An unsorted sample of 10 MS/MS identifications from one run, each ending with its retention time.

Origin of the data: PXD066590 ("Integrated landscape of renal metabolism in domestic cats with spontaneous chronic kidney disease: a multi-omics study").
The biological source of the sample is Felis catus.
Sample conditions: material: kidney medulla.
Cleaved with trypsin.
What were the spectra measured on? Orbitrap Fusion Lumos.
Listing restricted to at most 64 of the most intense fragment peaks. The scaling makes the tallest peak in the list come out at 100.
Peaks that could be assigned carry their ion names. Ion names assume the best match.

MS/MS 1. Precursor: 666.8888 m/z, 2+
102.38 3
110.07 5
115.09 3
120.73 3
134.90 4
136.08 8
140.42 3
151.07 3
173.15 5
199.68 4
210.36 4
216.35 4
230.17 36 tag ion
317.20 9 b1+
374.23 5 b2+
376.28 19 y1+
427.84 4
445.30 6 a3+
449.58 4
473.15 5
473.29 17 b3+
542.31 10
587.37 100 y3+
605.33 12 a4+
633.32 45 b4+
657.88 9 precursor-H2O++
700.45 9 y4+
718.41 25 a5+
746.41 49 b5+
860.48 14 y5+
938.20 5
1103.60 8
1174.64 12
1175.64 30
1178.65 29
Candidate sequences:
1) (tmt)-SGVC(cam)IPNK(tmt) | 99%
Elution time: 42.8 minutes

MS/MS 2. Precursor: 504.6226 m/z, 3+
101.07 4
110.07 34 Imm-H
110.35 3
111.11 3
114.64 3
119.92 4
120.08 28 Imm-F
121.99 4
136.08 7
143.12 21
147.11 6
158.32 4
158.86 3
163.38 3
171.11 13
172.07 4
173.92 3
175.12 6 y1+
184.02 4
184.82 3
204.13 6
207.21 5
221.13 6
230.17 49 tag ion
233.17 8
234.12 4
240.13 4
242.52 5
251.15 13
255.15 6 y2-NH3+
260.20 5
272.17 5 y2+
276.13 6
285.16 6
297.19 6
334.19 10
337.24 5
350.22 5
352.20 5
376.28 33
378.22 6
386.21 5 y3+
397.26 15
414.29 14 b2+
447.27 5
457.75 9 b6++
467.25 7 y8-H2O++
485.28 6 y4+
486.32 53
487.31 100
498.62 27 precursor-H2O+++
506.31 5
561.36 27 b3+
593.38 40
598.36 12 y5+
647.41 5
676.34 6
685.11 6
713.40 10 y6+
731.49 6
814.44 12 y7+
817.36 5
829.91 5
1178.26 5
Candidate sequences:
1) (tmt)-ALFHTDLVNPR | 99%
Elution time: 70.6 minutes

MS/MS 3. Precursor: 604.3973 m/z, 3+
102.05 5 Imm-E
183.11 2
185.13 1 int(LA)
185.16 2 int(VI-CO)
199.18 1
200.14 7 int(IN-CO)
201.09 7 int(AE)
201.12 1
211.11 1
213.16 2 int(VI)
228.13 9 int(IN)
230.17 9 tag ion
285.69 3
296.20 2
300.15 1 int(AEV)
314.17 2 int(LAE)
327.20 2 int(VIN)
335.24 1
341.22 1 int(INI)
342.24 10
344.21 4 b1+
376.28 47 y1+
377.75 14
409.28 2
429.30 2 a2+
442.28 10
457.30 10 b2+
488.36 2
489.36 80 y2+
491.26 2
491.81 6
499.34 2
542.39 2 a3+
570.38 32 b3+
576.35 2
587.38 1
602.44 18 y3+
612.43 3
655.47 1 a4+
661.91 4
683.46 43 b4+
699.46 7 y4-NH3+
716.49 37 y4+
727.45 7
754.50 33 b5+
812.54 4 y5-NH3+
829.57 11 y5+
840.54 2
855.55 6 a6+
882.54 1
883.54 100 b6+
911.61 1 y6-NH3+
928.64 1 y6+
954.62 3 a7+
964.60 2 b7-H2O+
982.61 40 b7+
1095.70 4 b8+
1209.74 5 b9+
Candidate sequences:
1) (tmt)-NLLLAEVINIIK(tmt) | 99%
Elution time: 163.2 minutes

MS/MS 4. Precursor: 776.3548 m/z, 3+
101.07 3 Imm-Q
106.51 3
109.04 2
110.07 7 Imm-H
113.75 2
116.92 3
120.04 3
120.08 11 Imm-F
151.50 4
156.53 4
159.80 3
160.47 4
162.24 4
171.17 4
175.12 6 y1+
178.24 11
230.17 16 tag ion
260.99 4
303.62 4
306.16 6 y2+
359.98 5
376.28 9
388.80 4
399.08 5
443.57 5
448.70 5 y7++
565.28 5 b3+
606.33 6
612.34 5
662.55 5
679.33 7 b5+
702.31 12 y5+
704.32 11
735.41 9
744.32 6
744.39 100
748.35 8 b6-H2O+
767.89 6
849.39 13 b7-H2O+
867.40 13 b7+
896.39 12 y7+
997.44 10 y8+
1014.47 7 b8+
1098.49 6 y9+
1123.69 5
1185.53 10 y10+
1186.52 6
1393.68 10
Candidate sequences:
1) (tmt)-YGDGGSTFQSTTGHC(cam)VHMR | 99%
Elution time: 25.3 minutes

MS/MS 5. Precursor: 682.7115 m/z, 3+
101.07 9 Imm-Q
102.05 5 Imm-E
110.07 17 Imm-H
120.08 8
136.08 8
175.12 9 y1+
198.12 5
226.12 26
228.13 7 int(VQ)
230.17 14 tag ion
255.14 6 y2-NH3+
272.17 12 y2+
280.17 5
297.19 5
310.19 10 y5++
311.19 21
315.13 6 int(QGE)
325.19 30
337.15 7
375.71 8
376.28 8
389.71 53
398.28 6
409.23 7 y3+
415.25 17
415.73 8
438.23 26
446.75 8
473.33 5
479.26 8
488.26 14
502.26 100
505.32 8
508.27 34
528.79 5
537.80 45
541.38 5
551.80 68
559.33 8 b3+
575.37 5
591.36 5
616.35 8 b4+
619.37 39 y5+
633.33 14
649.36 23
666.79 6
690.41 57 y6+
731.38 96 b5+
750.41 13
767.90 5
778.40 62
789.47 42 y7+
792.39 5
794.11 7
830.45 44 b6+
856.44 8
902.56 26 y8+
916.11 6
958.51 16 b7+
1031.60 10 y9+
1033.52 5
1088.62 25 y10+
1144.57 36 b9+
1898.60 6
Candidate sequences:
1) (tmt)-ELSGDVQGELVAPLHPR | 99%
Elution time: 97.1 minutes

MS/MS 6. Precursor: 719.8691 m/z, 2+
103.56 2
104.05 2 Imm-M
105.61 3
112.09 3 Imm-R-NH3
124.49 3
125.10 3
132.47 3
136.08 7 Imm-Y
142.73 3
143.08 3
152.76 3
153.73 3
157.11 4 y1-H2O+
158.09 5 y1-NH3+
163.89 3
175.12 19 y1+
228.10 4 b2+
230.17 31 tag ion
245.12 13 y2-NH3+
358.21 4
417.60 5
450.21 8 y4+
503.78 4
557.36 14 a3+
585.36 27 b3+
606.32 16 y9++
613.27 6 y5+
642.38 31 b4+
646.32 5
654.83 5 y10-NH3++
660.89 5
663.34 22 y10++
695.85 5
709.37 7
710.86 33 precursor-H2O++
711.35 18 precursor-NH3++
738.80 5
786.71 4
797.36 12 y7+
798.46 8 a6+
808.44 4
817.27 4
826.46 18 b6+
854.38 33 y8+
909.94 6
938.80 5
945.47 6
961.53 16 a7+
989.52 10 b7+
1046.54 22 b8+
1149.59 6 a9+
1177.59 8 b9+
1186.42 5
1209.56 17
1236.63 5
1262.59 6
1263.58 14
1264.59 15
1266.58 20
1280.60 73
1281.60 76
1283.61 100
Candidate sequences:
1) (ac)-ANK(tmt)GPSYGMSR | 99%
Elution time: 25.7 minutes

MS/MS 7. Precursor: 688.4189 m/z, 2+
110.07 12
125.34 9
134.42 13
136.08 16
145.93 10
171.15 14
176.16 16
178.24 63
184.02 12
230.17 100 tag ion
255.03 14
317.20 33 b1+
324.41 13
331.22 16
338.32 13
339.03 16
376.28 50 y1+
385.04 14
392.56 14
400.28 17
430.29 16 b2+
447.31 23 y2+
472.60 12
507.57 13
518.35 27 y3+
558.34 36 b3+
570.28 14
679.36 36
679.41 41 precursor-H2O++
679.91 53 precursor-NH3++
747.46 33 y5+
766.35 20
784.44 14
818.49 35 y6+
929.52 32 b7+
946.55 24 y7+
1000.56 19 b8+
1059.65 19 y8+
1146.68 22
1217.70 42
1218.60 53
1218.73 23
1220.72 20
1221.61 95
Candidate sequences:
1) (tmt)-SLQATQAAK(tmt) | 99%
Elution time: 26.8 minutes

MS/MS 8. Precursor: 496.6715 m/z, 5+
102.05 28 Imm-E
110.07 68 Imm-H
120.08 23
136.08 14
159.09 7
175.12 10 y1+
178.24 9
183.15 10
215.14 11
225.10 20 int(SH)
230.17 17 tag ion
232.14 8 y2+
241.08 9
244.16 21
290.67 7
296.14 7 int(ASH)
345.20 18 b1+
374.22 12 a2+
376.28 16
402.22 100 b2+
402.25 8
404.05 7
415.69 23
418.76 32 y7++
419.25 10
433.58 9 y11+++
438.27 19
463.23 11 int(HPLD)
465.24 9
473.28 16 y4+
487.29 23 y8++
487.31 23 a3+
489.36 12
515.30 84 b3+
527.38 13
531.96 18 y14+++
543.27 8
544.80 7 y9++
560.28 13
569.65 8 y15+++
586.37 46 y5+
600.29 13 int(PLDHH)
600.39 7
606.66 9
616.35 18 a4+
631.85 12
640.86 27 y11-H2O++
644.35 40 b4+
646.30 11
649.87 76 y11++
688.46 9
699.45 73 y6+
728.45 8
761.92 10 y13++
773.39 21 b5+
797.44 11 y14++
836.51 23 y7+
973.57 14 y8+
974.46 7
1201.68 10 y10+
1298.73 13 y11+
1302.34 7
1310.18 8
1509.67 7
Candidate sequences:
1) (tmt)-DGIEELASHPLDHHLIQLGR | 99%
Elution time: 106.3 minutes

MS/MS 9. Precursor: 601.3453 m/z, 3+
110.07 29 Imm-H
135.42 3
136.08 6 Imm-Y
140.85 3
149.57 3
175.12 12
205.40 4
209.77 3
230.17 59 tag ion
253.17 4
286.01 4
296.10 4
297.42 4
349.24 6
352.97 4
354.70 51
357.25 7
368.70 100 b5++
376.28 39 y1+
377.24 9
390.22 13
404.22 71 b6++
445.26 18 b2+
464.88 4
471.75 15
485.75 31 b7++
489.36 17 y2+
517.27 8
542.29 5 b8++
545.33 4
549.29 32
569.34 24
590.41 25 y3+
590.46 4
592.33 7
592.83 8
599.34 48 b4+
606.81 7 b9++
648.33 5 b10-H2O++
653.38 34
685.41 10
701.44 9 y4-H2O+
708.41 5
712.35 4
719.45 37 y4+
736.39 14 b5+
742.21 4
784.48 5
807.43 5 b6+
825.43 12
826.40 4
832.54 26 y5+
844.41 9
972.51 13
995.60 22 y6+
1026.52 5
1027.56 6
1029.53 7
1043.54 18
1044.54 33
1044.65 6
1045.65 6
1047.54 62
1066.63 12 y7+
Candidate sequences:
1) (tmt)-SQPGHAYLETLK(tmt) | 99%
Elution time: 45.7 minutes

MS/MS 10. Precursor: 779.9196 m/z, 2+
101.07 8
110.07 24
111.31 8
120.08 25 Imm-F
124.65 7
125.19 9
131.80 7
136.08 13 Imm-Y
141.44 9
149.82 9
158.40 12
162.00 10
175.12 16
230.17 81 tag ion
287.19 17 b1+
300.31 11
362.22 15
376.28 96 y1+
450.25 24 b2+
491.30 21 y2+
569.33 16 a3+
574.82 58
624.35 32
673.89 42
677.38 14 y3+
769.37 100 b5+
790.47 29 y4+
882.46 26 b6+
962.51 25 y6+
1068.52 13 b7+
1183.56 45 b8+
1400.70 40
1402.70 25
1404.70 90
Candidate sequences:
1) (tmt)-GYFGDIWDK(tmt) | 99%
Elution time: 136.1 minutes